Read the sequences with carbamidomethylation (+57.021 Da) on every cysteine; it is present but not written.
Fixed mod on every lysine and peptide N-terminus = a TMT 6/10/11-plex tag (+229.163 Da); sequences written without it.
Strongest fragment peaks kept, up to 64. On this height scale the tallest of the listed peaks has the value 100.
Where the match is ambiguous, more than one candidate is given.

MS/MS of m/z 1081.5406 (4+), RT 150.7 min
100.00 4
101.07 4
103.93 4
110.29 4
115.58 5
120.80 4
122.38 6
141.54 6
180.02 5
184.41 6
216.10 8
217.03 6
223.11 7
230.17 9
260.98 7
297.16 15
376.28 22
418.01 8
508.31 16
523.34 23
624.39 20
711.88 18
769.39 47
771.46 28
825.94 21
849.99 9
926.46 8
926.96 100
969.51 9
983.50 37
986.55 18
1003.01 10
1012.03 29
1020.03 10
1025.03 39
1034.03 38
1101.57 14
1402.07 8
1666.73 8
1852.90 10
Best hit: EALKDEYDDLSDLTPAQQETLSDWDSQFTFK
Confidence: very likely
PTMs: only the fixed ones | Precursor mass error: -0.7 ppm | Explained intensity: 73% | Protein match: Membrane-associated progesterone receptor component 1 (PGRMC1, M3WUA3) | Protein positions: 133-163 | Neutral mass: 4322.133 Da
Peak annotations:
101.07 → Imm-Q
216.10 → int(SQ)
230.17 → intact tag
297.16 → int(PAQ)
376.28 → y1
508.31 → b5 2+
523.34 → y2
624.39 → y3
711.88 → b8 2+
769.39 → b9 2+
771.46 → y4
825.94 → b10 2+
926.96 → b12 2+
983.50 → b13 2+
986.55 → y6
1025.03 → b14-H2O 2+
1034.03 → b14 2+
1101.57 → y7

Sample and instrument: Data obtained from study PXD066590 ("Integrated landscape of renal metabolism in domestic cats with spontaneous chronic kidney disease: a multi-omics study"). The material is from Felis catus. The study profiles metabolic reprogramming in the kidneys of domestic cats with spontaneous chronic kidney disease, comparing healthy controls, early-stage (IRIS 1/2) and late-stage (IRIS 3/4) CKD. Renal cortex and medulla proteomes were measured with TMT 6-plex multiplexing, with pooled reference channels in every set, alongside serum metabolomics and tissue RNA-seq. Experimental condition: material: kidney medulla. The protease here was trypsin. Mass spectrometer: Orbitrap Fusion Lumos.